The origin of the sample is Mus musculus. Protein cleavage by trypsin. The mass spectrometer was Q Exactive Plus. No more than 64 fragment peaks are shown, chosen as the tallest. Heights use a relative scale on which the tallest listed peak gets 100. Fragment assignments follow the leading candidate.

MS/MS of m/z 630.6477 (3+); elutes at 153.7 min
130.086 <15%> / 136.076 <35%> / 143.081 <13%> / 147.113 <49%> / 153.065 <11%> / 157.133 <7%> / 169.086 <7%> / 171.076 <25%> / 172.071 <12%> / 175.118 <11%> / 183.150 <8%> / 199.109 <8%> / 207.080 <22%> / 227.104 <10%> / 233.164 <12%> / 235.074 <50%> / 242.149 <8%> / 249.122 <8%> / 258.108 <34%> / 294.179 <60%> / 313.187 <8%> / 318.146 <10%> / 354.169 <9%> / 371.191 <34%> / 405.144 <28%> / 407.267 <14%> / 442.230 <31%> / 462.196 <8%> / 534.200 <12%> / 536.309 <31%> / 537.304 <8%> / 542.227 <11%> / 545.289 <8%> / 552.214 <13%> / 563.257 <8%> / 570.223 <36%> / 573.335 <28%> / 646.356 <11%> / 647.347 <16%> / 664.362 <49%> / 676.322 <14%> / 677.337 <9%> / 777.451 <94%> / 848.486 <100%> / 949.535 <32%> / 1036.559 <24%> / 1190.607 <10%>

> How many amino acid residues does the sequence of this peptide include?
17 residues in total.

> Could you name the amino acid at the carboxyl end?
Lysine, symbol K.

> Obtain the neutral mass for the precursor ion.
From (m/z − 1.00728) × 3 we get 1888.921 Da.

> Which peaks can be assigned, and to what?
130.086 (y1-NH3); 147.113 (y1); 171.076 (b2-CH4SO); 172.071 (int GN); 207.080 (a2); 235.074 (b2); 242.149 (int IQ); 249.122 (int TF); 258.108 (b3-CH4SO); 294.179 (y2); 313.187 (int AIQ); 371.191 (int IQE); 405.144 (b4-H2O); 407.267 (y3); 442.230 (int AIQE); 536.309 (y4); 542.227 (a5); 552.214 (b5-H2O); 570.223 (b5); 646.356 (y5-H2O); 647.347 (y5-NH3); 664.362 (y5); 777.451 (y6); 848.486 (y7); 949.535 (y8); 1036.559 (y9); 1190.607 (y11-NH3)

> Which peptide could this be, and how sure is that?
{"M(ox)SSTFIGNSTAIQELFK": "99%"}

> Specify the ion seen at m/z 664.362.
m/z 664.362 is labelled y5, which refers to the last 5 residues (QELFK), charge 1+.

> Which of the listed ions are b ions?
b2 and b5.